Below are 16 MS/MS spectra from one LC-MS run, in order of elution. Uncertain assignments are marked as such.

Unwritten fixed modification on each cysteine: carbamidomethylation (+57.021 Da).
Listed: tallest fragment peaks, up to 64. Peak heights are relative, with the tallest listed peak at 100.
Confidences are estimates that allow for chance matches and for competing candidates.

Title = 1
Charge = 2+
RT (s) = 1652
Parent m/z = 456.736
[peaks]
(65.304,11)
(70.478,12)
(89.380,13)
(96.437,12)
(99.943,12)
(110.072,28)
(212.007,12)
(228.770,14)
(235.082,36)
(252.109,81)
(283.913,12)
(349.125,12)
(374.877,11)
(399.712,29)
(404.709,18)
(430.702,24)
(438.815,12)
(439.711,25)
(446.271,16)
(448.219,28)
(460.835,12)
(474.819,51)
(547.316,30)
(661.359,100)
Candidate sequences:
- NHNTIGTR (0.90)
Fragment assignments:
m/z 661.359: y6
m/z 252.109: b2
m/z 235.082: b2-NH3
m/z 547.316: y5
m/z 399.712: y7^2
m/z 110.072: imm(H)
m/z 448.219: precursor-NH3^2
m/z 446.271: y4
m/z 349.125: b3-NH3

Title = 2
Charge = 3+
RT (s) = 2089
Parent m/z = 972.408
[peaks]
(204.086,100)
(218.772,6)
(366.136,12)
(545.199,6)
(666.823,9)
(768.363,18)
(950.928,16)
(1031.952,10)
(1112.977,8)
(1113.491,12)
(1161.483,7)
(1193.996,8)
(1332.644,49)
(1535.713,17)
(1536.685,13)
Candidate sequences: not identified

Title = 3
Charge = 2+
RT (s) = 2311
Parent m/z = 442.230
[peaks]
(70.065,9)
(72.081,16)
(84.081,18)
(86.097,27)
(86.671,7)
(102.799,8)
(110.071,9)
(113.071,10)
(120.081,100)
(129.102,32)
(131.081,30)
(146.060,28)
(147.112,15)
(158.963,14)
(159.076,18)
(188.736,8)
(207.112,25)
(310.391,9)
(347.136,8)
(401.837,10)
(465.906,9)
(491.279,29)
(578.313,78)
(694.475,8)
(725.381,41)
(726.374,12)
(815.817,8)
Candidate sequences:
- ASFSSGSLK (0.85)
Fragment assignments:
m/z 120.081: imm(F)
m/z 578.313: y6
m/z 725.381: y7
m/z 129.102: y1-H2O
m/z 131.081: a2
m/z 491.279: y5
m/z 86.097: imm(L/I)
m/z 84.081: imm(K-NH3)
m/z 159.076: b2
m/z 147.112: y1

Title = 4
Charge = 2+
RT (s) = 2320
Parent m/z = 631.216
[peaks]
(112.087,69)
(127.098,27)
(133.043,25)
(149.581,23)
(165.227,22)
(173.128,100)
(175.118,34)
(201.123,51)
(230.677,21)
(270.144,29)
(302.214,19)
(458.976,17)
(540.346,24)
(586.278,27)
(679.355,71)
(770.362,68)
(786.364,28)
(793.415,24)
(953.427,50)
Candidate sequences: not identified

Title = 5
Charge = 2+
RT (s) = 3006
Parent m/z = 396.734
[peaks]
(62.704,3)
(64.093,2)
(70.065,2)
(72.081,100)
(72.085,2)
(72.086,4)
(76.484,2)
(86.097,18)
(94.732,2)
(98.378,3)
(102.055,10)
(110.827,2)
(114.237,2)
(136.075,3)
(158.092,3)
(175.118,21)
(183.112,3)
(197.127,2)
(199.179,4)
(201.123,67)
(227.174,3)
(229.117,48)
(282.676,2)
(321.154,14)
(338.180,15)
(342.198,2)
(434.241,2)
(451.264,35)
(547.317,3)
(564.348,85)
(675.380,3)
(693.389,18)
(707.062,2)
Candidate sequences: unknown

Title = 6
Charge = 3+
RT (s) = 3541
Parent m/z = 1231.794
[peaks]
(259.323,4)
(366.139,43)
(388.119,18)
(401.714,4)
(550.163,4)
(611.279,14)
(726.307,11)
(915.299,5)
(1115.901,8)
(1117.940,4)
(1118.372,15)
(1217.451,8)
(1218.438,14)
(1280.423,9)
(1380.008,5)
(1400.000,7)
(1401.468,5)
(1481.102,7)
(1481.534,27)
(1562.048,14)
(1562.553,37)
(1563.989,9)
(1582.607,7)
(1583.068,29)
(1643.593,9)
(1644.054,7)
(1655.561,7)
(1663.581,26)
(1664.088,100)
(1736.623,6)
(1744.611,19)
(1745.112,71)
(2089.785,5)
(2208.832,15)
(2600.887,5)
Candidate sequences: unassigned

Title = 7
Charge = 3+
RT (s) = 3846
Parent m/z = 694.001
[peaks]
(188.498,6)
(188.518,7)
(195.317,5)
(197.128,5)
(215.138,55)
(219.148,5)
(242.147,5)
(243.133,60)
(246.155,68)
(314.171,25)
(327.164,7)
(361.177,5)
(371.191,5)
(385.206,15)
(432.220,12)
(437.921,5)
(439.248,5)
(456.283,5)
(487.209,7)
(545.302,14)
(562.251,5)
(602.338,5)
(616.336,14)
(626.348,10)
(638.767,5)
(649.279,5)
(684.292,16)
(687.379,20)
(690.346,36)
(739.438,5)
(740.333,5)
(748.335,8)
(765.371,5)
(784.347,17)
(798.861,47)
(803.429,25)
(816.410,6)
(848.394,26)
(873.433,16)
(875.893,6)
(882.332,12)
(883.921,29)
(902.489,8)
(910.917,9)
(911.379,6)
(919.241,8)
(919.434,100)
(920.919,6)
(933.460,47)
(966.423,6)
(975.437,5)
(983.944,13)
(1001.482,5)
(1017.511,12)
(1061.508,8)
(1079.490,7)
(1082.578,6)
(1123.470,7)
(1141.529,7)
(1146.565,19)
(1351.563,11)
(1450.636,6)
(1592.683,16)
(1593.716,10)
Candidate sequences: none found

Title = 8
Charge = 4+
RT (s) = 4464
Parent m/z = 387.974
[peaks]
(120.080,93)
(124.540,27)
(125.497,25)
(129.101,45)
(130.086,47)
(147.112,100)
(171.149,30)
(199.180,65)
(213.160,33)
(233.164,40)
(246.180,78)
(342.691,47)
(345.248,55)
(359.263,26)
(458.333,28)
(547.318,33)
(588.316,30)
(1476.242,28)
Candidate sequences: no confident match

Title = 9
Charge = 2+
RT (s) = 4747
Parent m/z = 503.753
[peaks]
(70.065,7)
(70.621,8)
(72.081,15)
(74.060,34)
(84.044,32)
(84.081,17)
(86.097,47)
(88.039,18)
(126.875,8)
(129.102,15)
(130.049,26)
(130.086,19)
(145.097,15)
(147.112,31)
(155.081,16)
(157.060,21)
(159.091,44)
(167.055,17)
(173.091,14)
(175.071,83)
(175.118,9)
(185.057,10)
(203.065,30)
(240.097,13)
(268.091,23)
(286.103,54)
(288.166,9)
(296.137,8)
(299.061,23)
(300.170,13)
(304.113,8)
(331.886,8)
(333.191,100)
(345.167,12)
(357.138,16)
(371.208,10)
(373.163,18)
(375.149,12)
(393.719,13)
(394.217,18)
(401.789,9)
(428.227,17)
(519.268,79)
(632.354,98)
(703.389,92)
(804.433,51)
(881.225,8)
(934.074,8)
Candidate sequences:
- DSTALWWK (0.95)
Fragment assignments:
m/z 333.191: y2
m/z 632.354: y4
m/z 703.389: y5
m/z 175.071: a2
m/z 519.268: y3
m/z 286.103: b3-H2O
m/z 804.433: y6
m/z 86.097: imm(L/I)
m/z 159.091: imm(W)
m/z 74.060: imm(T)
m/z 147.112: y1
m/z 203.065: b2
m/z 130.086: y1-NH3
m/z 373.163: int(WW)
m/z 88.039: a1
m/z 84.081: imm(K-NH3)
m/z 155.081: int(TA-H2O)
m/z 357.138: b4-H2O
m/z 145.097: int(TA-CO)
m/z 129.102: y1-H2O
m/z 173.091: int(TA)
m/z 300.170: int(LW)
m/z 393.719: y6-H2O^2
m/z 345.167: int(WW-CO)
m/z 375.149: b4
m/z 371.208: int(ALW)
m/z 185.057: b2-H2O
m/z 304.113: b3

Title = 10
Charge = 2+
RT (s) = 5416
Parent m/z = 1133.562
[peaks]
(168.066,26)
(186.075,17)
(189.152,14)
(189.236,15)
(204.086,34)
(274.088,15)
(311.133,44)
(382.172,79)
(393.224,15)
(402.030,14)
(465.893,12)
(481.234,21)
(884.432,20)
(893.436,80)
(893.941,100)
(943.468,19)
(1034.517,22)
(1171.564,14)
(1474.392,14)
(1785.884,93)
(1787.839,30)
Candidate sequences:
- (pyro)-QQAAVPLSSETHGGEDVAIFAR (0.90)
Fragment assignments:
m/z 893.941: y17^2 M+1
m/z 1785.884: y17
m/z 893.436: y17^2
m/z 382.172: b4
m/z 311.133: b3
m/z 1034.517: y10
m/z 481.234: b5
m/z 884.432: y17-H2O^2
m/z 393.224: y3
m/z 1171.564: y11

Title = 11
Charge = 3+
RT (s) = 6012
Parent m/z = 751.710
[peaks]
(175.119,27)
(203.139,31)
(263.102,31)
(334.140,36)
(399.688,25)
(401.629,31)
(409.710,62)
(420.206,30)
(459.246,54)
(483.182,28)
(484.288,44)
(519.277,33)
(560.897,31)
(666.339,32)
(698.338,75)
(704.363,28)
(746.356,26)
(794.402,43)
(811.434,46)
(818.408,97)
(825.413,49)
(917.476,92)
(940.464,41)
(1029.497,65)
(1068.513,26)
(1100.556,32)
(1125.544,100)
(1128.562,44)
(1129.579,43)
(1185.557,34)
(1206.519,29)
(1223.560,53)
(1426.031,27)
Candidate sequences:
- RVEVPEDFGVGQEITSYTAR (0.90)
Fragment assignments:
m/z 1125.544: y10
m/z 698.338: y6
m/z 1029.497: b9
m/z 825.413: b7
m/z 811.434: y7
m/z 1128.562: b10
m/z 484.288: b4
m/z 794.402: y7-NH3
m/z 940.464: y8
m/z 175.119: y1
m/z 1068.513: y9

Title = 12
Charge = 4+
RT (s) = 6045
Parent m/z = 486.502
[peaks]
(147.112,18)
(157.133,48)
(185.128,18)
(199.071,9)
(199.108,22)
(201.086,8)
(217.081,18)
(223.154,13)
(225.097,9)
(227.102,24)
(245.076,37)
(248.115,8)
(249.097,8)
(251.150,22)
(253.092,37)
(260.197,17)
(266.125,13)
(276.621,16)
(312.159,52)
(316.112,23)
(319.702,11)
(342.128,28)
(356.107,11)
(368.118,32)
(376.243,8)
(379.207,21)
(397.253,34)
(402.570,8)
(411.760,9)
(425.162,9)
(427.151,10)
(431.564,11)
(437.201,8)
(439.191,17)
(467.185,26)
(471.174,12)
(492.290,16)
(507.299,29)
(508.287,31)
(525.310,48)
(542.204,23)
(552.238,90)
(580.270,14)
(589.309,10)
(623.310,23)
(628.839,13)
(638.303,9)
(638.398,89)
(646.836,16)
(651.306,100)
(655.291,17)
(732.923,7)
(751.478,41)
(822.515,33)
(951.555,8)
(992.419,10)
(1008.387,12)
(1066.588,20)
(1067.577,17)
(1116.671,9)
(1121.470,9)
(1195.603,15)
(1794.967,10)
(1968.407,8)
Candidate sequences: unknown

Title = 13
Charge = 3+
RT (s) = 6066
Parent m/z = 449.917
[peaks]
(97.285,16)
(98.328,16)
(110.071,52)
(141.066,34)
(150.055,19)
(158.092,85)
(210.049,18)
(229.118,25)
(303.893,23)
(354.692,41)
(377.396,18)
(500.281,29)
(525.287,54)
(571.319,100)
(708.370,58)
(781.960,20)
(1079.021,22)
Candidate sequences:
- NALDILHAEVPR (0.90)
Fragment assignments:
m/z 571.319: y5
m/z 158.092: a2
m/z 708.370: y6
m/z 525.287: y9^2
m/z 110.071: imm(H)
m/z 354.692: y6^2
m/z 500.281: y4
m/z 229.118: int(LD)

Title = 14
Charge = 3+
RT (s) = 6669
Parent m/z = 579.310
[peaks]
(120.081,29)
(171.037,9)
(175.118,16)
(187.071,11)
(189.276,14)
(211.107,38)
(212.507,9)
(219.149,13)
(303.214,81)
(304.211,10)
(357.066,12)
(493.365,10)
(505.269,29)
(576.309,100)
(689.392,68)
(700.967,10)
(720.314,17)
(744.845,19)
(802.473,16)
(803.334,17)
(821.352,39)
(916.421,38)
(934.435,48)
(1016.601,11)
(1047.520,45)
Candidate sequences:
- RLYEEWGIALDSKR (0.85)
Fragment assignments:
m/z 303.214: y2
m/z 689.392: y6
m/z 934.435: b7
m/z 1047.520: b8
m/z 916.421: b7-H2O
m/z 505.269: y4
m/z 802.473: y7
m/z 175.118: y1

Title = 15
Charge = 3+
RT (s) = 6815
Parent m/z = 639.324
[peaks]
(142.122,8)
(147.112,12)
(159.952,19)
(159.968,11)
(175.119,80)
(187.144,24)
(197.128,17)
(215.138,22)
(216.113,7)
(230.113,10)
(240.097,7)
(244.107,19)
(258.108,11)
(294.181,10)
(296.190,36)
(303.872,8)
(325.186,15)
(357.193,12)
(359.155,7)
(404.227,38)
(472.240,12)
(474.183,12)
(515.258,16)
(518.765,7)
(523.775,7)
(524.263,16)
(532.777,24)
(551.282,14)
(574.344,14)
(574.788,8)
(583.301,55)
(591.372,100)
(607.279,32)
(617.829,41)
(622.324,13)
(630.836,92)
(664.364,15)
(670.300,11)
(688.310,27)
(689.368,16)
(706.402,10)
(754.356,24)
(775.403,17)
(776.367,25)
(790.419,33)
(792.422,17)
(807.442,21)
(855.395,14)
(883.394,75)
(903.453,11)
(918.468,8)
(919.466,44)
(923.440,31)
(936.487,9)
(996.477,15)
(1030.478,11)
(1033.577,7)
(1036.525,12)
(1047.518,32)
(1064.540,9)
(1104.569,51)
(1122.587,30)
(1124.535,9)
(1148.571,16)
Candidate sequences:
- RFSSEFELQQLEQFK (0.99)
Fragment assignments:
m/z 883.394: b7
m/z 404.227: y3-H2O
m/z 607.279: b5
m/z 754.356: b6
m/z 775.403: y6-NH3
m/z 792.422: y6
m/z 996.477: b8
m/z 664.364: y5
m/z 551.282: y4
m/z 855.395: a7
m/z 147.112: y1
m/z 903.453: y7-NH3
m/z 294.181: y2
m/z 1124.535: b9

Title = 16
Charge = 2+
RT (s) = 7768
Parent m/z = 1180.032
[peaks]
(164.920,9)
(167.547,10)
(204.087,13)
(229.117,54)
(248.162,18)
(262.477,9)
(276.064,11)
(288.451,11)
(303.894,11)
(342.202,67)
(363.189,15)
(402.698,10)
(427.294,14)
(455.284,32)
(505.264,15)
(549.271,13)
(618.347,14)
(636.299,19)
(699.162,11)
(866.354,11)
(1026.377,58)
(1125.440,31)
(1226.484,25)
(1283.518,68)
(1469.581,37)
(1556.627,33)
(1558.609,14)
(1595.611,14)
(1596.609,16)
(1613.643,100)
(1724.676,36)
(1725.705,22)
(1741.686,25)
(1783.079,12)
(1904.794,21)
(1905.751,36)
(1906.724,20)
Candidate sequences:
- VEILYQGSWGTVCDDSWDTK (0.99)
Fragment assignments:
m/z 1613.643: y14
m/z 1283.518: y11
m/z 342.202: b3
m/z 1026.377: y8
m/z 229.117: b2
m/z 1469.581: y12
m/z 1724.676: y15-NH3
m/z 1556.627: y13
m/z 455.284: b4
m/z 1125.440: y9
m/z 1741.686: y15
m/z 1226.484: y10
m/z 1904.794: y16
m/z 636.299: y5
m/z 248.162: y2
m/z 1596.609: y14-NH3
m/z 363.189: y3
m/z 618.347: b5
m/z 549.271: y4
m/z 866.354: y7
m/z 276.064: int(CD)

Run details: Study of how the source of dietary protein changes gut microbiota composition and function in mice, using metaproteomics of fecal samples. Conventional and germ-free C57BL/6J mice were fed a series of defined diets (soy, casein, brown rice, yeast, pea, egg white protein at 20% or 40%) for one week each, with feces collected at the end of each week. The enzyme used for digestion was trypsin. Acquired on Q Exactive HF with HCD.